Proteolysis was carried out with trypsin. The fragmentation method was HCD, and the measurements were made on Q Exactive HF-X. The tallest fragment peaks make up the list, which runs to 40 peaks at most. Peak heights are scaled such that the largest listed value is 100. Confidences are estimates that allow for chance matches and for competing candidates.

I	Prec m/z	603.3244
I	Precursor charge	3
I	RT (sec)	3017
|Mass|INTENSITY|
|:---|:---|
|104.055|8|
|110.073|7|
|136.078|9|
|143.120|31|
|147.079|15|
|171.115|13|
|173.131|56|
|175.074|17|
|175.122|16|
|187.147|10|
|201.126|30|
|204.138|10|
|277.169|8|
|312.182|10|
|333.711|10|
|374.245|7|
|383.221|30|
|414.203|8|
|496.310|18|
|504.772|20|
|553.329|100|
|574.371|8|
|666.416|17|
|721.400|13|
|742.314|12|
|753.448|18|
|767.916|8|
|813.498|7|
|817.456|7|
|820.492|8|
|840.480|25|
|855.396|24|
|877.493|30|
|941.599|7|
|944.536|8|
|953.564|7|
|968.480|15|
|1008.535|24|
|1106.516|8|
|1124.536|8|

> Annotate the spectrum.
{"175.122": "y1+", "312.182": "y2+", "383.221": "y3+", "496.310": "y4+", "553.329": "y5+", "277.169": "y5++", "666.416": "y6+", "333.711": "y6++", "753.448": "y7+", "840.480": "y8+", "953.564": "y9+", "767.916": "y14++", "817.456": "y15++", "175.074": "b2+", "742.314": "b7+", "855.396": "b8+", "968.480": "b9+", "1124.536": "b11-H2O+", "147.079": "a2+", "143.120": "int. LG-CO", "171.115": "int. LG", "173.131": "int. LS-CO", "201.126": "int. LS", "110.073": "H immonium"}

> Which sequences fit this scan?
1) SSVDSHELLSSLGLAHR 0.99

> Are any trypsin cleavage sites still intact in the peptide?
Zero.